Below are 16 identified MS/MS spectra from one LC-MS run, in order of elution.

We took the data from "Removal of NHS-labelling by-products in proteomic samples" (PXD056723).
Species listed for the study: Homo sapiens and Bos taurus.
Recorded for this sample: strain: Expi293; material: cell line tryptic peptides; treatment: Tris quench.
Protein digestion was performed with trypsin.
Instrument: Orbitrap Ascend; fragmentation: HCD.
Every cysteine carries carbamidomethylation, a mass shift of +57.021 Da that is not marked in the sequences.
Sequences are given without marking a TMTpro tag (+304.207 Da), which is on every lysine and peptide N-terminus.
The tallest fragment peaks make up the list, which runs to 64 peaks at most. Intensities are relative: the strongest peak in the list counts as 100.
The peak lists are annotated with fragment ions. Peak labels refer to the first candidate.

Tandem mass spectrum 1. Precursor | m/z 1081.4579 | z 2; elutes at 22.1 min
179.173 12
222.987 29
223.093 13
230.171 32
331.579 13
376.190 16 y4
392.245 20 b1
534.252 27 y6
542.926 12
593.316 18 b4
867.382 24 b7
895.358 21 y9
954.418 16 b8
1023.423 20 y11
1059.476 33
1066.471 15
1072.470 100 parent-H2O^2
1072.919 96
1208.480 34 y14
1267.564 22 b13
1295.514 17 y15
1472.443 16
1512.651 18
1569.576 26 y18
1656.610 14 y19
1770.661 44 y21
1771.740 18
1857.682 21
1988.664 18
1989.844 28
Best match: SGGSGGCSGAGGASNCGTGSGR (0.90)
Modified residues: only the fixed ones
Monoisotopic mass: 2160.9197 Da
Error: -8.5 ppm
Protein match: Signal peptidase complex subunit 2 (SPCS2, Q15005)
Position in protein: 11-32
Residues whose order the peaks leave open: G5-C7, G9-G11, G12-A13, S14-C16, G17-T18, G19-R22

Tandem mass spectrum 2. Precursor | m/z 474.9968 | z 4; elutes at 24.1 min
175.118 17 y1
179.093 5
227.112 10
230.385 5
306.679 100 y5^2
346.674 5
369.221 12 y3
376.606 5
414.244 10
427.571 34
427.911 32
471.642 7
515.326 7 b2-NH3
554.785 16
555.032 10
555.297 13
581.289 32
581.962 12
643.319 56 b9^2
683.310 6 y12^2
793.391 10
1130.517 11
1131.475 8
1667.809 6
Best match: ARPPEEGEDSRPPR (0.90)
Modified residues: only the fixed ones
Monoisotopic mass: 1895.9774 Da
Error: -10.2 ppm
Residues whose order the peaks leave open: A1-R2, P3-D9, S10-R11

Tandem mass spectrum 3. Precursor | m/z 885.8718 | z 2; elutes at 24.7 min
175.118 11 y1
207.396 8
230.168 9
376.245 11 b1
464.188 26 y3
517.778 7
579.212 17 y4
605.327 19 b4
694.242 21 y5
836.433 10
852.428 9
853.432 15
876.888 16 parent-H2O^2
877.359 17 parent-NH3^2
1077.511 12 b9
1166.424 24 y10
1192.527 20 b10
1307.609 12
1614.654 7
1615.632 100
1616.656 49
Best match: AGGDSGNVDDDCER (0.90)
Modified residues: only the fixed ones
Monoisotopic mass: 1769.7447 Da
Error: -8.8 ppm
Protein match: Ubiquitin carboxyl-terminal hydrolase 47 (USP47, Q96K76)
Position in protein: 845-858
Residues whose order the peaks leave open: G2-D4, S5-D9, C12-E13

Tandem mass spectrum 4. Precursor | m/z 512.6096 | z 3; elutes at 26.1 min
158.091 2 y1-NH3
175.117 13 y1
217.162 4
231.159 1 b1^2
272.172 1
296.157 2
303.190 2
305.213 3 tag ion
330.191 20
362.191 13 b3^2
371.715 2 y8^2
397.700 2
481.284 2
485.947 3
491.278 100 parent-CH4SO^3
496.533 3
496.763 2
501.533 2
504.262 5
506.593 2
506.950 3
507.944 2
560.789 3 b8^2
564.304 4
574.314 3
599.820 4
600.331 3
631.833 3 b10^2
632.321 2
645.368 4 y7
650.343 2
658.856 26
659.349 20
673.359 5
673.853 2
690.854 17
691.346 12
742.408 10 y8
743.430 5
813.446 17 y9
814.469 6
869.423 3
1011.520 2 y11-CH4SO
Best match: RM[+15.9949]DAPASAAAVR (0.99)
Modified residues: oxidation on M2
Monoisotopic mass: 1534.8211 Da
Error: -9.2 ppm
Protein match: Aflatoxin B1 aldehyde reductase member 2 (AKR7A2, O43488)
Position in protein: 50-61
Residues whose order the peaks leave open: M2-D3, A6-A8

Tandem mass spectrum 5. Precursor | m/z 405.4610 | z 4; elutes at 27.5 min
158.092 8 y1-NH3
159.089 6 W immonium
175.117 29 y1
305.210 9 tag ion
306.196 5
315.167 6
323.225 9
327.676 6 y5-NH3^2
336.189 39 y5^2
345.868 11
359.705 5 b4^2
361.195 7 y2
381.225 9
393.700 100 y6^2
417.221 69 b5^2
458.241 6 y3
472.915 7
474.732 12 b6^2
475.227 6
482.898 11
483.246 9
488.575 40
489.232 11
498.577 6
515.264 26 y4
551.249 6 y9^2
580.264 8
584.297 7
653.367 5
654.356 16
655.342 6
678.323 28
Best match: RGAEDDRGPWR (0.99)
Modified residues: only the fixed ones
Monoisotopic mass: 1617.8296 Da
Error: -9.1 ppm
Protein match: Eukaryotic translation initiation factor 3 subunit A (EIF3A, Q14152)
Position in protein: 1131-1141
Residues whose order the peaks leave open: R1-G2, A3-E4

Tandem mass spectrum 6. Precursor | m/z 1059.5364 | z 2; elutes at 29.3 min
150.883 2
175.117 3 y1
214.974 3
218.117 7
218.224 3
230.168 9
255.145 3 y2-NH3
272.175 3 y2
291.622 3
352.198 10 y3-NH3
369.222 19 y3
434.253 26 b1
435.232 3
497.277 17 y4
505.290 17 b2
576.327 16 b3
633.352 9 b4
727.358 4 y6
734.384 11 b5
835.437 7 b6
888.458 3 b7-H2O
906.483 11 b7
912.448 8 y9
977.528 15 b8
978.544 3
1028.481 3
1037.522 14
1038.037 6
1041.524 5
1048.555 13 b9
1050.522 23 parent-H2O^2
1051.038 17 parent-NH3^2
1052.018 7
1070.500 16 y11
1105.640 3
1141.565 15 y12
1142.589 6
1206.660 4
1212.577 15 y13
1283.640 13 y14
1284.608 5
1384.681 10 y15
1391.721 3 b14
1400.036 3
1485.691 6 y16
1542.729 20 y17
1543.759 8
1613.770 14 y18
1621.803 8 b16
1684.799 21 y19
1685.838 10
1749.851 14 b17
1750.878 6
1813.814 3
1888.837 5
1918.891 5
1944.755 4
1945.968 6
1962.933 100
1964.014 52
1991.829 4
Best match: EAAGTTAAAGTGGATEQPPR (0.99)
Modified residues: only the fixed ones
Monoisotopic mass: 2117.0674 Da
Error: -4.3 ppm
Protein match: U4/U6.U5 tri-snRNP-associated protein 1 (SART1, O43290)
Position in protein: 12-31
Residues whose order the peaks leave open: G10-T11, G12-A14, T15-E16

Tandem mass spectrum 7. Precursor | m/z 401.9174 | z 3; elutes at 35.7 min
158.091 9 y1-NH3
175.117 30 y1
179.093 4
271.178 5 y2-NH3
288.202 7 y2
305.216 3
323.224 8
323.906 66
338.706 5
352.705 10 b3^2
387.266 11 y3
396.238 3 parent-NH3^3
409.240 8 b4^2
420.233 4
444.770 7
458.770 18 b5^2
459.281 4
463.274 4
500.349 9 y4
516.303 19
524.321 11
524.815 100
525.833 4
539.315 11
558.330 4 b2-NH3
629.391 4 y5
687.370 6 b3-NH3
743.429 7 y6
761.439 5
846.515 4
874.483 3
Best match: RNELVIR (0.98)
Modified residues: only the fixed ones
Monoisotopic mass: 1202.7420 Da
Error: -9.6 ppm
Residues whose order the peaks leave open: none

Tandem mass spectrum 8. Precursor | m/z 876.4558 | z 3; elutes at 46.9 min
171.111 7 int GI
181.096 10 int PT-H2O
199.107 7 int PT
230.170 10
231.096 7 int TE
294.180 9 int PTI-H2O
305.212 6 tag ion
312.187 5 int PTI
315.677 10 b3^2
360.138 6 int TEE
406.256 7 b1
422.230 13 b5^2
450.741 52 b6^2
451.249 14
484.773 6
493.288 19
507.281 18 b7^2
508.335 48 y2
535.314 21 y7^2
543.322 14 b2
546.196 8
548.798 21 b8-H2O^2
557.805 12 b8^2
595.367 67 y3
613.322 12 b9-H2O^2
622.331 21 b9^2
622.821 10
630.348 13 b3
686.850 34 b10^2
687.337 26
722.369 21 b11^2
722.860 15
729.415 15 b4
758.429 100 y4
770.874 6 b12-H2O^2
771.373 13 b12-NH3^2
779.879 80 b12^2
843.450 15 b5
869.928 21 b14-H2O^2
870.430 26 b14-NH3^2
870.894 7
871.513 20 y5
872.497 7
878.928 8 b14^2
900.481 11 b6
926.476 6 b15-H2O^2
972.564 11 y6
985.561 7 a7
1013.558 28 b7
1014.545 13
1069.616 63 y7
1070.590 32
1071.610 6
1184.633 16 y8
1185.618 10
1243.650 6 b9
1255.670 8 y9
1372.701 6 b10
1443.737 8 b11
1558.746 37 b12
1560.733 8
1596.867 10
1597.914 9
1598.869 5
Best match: THSVNGITEEADPTIYSGK (0.99)
Modified residues: only the fixed ones
Monoisotopic mass: 2626.3736 Da
Error: -10.6 ppm
Residues whose order the peaks leave open: G18-K19

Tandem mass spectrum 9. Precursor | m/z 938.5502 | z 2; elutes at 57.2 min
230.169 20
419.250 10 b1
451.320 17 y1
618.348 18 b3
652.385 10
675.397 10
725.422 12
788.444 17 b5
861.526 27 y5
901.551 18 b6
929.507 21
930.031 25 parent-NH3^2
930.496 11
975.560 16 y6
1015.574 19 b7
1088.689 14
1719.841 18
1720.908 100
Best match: NAQGIINPIEAK (0.99)
Modified residues: only the fixed ones
Monoisotopic mass: 1875.1075 Da
Error: -11.5 ppm
Residues whose order the peaks leave open: A2-Q3, G4-I5, P8-A11

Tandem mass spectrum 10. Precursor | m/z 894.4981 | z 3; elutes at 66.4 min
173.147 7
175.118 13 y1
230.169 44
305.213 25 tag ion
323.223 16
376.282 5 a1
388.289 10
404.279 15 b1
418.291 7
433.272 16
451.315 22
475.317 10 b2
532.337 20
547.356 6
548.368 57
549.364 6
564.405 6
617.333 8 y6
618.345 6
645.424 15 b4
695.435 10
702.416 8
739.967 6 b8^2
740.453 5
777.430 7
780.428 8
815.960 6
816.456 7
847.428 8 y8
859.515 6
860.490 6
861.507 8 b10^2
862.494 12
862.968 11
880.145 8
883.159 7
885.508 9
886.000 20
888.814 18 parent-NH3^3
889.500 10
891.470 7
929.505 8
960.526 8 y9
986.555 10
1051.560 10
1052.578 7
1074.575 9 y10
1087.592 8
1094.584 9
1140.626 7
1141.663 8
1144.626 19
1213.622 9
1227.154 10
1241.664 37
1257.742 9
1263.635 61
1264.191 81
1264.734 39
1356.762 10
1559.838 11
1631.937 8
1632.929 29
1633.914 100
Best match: VALGNTWKENLTELSGGQR (0.90)
Modified residues: only the fixed ones
Monoisotopic mass: 2680.4794 Da
Error: -2.6 ppm
Residues whose order the peaks leave open: L3-G4, N5-K8, T12-E13, L14-Q18

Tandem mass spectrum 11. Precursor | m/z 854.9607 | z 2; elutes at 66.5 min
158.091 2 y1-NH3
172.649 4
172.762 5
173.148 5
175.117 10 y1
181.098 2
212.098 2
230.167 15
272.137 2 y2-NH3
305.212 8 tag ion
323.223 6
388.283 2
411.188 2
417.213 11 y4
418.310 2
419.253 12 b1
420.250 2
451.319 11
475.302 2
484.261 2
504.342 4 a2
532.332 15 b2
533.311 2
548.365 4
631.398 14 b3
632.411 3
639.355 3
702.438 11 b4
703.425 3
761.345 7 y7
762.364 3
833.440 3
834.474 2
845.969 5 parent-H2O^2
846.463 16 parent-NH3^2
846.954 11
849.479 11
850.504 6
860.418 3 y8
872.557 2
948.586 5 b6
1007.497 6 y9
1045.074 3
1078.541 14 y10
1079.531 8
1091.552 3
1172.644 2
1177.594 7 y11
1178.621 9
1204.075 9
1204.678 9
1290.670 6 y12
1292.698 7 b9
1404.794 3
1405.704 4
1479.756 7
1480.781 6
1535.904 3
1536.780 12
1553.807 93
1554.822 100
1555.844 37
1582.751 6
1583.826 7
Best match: NLVAFVSQEAGNR (0.99)
Modified residues: only the fixed ones
Monoisotopic mass: 1707.9229 Da
Error: -9.4 ppm
Residues whose order the peaks leave open: S7-E9, A10-N12

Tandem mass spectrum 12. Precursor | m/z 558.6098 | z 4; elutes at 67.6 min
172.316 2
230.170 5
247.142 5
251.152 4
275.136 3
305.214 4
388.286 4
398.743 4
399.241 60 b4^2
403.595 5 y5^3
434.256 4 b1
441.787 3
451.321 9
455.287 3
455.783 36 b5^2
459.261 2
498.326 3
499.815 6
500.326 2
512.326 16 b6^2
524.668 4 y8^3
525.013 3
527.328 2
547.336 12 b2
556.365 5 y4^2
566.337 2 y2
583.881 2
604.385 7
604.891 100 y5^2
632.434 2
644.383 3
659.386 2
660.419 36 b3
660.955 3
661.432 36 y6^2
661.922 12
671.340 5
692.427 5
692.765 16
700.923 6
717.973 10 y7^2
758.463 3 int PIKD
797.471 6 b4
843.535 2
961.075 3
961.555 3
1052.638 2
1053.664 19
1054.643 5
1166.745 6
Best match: ELIHLLPIKDK (0.99)
Modified residues: only the fixed ones
Monoisotopic mass: 2230.4235 Da
Error: -6.0 ppm
Residues whose order the peaks leave open: I8-K9, D10-K11

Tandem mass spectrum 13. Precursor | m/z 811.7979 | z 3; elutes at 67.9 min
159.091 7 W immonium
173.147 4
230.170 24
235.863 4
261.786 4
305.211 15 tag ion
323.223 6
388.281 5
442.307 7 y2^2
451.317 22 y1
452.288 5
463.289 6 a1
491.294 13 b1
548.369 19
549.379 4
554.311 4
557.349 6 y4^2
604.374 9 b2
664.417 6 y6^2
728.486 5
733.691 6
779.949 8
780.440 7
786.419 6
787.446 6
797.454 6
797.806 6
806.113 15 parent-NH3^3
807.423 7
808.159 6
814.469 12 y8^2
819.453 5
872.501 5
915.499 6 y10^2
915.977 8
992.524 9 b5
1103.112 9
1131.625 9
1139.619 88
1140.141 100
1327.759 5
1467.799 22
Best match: WISDWNLTTEKK (0.99)
Modified residues: only the fixed ones
Monoisotopic mass: 2432.3885 Da
Error: -6.8 ppm
Residues whose order the peaks leave open: S3-D4, L7-T8, T9-E10

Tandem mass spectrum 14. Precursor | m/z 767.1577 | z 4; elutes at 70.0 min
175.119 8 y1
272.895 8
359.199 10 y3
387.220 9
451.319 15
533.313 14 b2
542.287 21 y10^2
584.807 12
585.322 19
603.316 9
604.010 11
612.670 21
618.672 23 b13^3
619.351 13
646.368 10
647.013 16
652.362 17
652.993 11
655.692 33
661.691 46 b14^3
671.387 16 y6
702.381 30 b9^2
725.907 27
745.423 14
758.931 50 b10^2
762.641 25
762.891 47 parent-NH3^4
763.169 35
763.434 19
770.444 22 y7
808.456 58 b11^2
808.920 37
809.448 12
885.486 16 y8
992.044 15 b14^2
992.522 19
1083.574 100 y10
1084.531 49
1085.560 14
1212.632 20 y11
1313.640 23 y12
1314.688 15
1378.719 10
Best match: LDLERETIELVHTEPTDVAQLPSR (0.90)
Modified residues: only the fixed ones
Monoisotopic mass: 3064.6365 Da
Error: -11.4 ppm
Residues whose order the peaks leave open: L1-D2, L3-E9, P15-T16, A19-L21, P22-S23

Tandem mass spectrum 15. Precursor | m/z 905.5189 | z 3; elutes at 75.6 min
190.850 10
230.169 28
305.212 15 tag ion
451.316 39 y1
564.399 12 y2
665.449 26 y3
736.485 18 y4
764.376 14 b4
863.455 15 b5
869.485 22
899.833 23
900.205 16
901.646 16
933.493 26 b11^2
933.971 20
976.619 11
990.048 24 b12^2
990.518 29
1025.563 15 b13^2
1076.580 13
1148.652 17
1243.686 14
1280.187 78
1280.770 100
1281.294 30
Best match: DSEQVAELKQELATLK (0.90)
Modified residues: only the fixed ones
Monoisotopic mass: 2713.5683 Da
Error: -12.3 ppm
Protein match: General vesicular transport factor p115 (USO1, O60763)
Position in protein: 783-798
Residues whose order the peaks leave open: D1-Q4, A6-E11

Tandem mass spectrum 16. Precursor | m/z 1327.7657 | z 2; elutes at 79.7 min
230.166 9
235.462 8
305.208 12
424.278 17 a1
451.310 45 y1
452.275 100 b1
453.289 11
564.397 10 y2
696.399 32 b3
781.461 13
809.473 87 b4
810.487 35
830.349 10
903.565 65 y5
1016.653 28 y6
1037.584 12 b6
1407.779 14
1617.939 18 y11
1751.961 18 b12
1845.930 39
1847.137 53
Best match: FPFIPMPLDYILPELLK (0.90)
Modified residues: only the fixed ones
Monoisotopic mass: 2653.5454 Da
Error: -10.8 ppm
Residues whose order the peaks leave open: P2-F3, P5-M6, P7-I11, P13-L15